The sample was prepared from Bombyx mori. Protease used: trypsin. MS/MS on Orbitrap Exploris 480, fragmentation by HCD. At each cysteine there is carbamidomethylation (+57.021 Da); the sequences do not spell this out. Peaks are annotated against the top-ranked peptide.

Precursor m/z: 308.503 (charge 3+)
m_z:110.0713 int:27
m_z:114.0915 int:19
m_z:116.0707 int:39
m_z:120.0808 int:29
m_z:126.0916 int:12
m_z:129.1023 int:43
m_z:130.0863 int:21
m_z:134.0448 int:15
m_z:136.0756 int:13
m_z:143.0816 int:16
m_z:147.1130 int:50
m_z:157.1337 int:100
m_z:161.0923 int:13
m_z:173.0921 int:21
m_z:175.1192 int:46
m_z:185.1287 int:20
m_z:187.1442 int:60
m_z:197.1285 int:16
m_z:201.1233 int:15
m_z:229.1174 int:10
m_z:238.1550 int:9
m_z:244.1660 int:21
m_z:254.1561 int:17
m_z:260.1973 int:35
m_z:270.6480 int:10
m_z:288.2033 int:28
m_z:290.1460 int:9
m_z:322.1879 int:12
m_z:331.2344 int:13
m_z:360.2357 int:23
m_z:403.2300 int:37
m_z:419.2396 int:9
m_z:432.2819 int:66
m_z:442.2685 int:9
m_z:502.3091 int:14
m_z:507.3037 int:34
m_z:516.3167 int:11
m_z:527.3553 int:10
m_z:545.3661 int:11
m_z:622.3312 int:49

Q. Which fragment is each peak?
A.
* 175.1192 = y1
* 360.2357 = y3
* 507.3037 = y4
* 254.1561 = y4^2+
* 622.3312 = y5
* 161.0923 = a2
* 120.0808 = imm(F)

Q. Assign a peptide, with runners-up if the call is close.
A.
- STLDFGKR (high, 99%)

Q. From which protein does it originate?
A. Kinesin-like protein (100144600, A1E129), residues 322 to 329.

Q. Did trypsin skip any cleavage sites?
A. 1 altogether: after K7.

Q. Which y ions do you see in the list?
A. y1, y3, y4 and y5.

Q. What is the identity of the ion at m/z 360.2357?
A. The ion at m/z 360.2357 is y3, corresponding to the last 3 residues (GKR), charge 1+.